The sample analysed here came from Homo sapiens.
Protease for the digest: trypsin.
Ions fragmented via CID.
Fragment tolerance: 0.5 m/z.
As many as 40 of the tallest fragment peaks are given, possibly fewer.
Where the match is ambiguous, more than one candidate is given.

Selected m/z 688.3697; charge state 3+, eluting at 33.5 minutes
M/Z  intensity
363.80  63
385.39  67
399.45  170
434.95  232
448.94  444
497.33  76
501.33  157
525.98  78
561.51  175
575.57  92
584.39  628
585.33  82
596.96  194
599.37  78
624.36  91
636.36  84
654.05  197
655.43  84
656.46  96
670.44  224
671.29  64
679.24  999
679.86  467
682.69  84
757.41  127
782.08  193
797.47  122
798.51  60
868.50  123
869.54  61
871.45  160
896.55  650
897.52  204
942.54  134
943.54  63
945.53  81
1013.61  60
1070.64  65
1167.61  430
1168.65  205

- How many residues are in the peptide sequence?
  The peptide has 19 residues.

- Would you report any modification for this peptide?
  Yes, as follows: a TMT 6/10/11-plex tag on the N-terminus.

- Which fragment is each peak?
  363.80 [b5 2+]; 399.45 [b6 2+]; 448.94 [b7 2+]; 497.33 [b8 2+]; 501.33 [b2]; 525.98 [b9 2+]; 561.51 [b10 2+]; 584.39 [y12 2+]; 596.96 [b11 2+]; 599.37 [y5]; 654.05 [b12 2+]; 655.43 [b4]; 682.69 [p-H2O 3+]; 757.41 [y7]; 782.08 [y17 2+]; 797.47 [b6]; 798.51 [b6 isotope]; 868.50 [a7]; 871.45 [y8]; 896.55 [b7 or b17 2+]; 942.54 [y9]; 943.54 [y9 isotope]; 1013.61 [y10]; 1070.64 [y11]; 1167.61 [y12]; 1168.65 [y12 isotope]

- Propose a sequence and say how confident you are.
  #1 [TMT6plex]-RDPGAAVPGAANASAQQPR - very strong, 99%